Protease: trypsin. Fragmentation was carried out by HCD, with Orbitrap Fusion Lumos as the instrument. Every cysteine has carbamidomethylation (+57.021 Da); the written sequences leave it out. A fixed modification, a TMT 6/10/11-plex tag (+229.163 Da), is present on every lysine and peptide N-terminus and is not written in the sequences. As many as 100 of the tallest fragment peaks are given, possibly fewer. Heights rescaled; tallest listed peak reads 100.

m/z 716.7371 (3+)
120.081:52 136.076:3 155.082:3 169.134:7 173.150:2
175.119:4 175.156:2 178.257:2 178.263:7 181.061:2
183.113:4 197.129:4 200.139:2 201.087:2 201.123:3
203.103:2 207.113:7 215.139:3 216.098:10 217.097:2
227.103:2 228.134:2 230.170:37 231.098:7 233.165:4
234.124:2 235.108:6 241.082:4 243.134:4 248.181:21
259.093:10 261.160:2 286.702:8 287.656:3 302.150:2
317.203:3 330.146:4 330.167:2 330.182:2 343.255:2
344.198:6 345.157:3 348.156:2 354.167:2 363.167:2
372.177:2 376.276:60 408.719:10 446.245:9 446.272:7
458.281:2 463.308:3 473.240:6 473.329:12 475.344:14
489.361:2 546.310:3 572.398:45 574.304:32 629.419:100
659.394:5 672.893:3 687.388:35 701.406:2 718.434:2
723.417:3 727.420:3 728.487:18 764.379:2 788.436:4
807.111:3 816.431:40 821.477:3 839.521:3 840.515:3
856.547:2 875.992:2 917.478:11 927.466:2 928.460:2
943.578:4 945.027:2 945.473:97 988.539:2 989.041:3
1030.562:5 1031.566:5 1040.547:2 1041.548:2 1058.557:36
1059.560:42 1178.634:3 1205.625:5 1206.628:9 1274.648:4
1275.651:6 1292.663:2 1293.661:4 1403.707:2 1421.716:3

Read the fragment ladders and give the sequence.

A neutral mass of 2147.189 Da follows from the precursor at m/z 716.7371 with charge 3+.

y ladder, starting at 19.018 for water plus a proton, read from the C-terminus:
y1 376.276: +357.258 = K(+229.16)
y2 475.344: +99.068 = V
y3 572.398: +97.054 = P
y4 629.419: +57.021 = G
y5 728.487: +99.068 = V
y6 856.547: +128.060 = Q
y7 943.578: +87.031 = S
Interval from the last y ion to the full peptide (MH+): 1204.62 = an unread stretch

b ions in order from the N-terminus, measured from a proton (1.007):
b1 317.203: +316.196 = S with the terminal +229.16
b2 446.245: +129.042 = E
b3 574.304: +128.059 = Q
b4 687.388: +113.084 = L/I
b5 816.431: +129.043 = E
b6 945.473: +129.042 = E
b7 1058.557: +113.084 = L/I
b8 1205.625: +147.068 = F
b9 1292.663: +87.038 = S

The matched peptide is SEQLEELFSQVGPVK, calculated mass 2147.188 Da. Note that the steps do not separate L from I.

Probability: 99%
Fragment assignments: y1 +K 376.276, y2 +V 475.344, y3 +P 572.398, y3++ 286.702, y4 +G 629.419, y5 +V 728.487, y6 +Q 856.547, y7 +S 943.578, b1 +S 317.203, b2 +E 446.245, b3 +Q 574.304, b4 +L 687.388, b5 +E 816.431, b6 +E 945.473, b7 +L 1058.557, b8 +F 1205.625, b9 +S 1292.663, y6-NH3 839.521, b6-H2O 927.466, b7-H2O 1040.547, b9-H2O 1274.648, a3 546.310, a4 659.394, a5 788.436, a6 917.478, a7 1030.562, internal-GP 155.082, internal-PV-CO 169.134, internal-PV 197.129, internal-QV-CO 200.139, internal-FS-CO 207.113, internal-LE-CO 215.139, internal-SQ 216.098, internal-FS-H2O 217.097, internal-QV 228.134, internal-EE-CO 231.098, internal-LF-CO 233.165, internal-FS 235.108, internal-EE-H2O 241.082, internal-LE 243.134, internal-EE 259.093, internal-LF 261.160, internal-FSQ-H2O 345.157, internal-LEE-H2O 354.167, internal-FSQ 363.167, internal-LEE 372.177, Imm-F 120.081, whole tag 230.170, a7 isotope 1031.566, b7-H2O isotope 1041.548, b7 isotope 1059.560, b9-H2O isotope 1275.651